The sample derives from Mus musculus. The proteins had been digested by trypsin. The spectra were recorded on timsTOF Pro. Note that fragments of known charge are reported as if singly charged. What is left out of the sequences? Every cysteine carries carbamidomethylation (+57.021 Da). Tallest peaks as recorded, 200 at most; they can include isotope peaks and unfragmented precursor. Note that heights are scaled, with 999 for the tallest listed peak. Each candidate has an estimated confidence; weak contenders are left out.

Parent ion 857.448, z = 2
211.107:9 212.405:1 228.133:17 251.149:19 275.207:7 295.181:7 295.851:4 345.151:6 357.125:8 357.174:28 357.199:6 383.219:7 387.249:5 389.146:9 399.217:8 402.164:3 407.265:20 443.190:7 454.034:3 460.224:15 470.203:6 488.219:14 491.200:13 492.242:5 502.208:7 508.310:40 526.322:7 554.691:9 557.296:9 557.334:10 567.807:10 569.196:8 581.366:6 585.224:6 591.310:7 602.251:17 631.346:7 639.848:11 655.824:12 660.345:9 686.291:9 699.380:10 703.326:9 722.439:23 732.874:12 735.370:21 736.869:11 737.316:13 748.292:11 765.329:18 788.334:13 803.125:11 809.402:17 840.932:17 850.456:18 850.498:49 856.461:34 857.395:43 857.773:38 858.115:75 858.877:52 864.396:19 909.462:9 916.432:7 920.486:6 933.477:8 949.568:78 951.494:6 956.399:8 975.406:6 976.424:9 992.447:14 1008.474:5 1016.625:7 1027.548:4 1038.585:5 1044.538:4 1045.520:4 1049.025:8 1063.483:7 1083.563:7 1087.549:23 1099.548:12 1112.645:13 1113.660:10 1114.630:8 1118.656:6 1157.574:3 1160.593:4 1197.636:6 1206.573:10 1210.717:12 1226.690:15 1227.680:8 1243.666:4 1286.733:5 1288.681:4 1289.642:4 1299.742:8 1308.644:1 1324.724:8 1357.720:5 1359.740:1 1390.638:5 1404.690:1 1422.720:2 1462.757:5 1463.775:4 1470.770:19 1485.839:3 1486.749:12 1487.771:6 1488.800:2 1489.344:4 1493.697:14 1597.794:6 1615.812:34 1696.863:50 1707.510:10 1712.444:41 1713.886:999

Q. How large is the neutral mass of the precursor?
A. Evaluating 2 × (m/z − 1.00728) gives 1712.881 Da.

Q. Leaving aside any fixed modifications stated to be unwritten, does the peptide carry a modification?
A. Yes. Modification entry: hydroxyisobutyrylation on K9.

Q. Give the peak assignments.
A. 211.11 (b2-NH3+); 228.13 (b2+); 357.17 (b3+); 389.15 (internal-QEM); 407.27 (y3+); 460.22 (a4+); 470.20 (b4-H2O+); 488.22 (b4+); 508.31 (y4+); 585.22 (b5-NH3+); 602.25 (b5+); 722.44 (y5+); 735.37 (y11-NH3++); 748.29 (b6-NH3+); 765.33 (b6+); 850.50 (y6+); 864.40 (b7+); 949.57 (y7+); 975.41 (b8-NH3+); 992.45 (b8+); 1112.65 (y8+); 1206.57 (b9+); 1226.69 (y9+); 1357.72 (y10+); 1486.75 (y11+); 1597.79 (y12-NH3+); 1713.89 (p+)

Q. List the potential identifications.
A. VQEMNYVQK[hydroxyisobutyryl]TLFK (prob. 90%)

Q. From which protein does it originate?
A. Long-chain-fatty-acid--CoA ligase 4 (Acsl4, Q9QUJ7), residues 389 to 401.

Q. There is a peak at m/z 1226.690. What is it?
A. m/z 1226.690 represents y9+, namely the last 9 residues (NYVQKTLFK), charge 1+.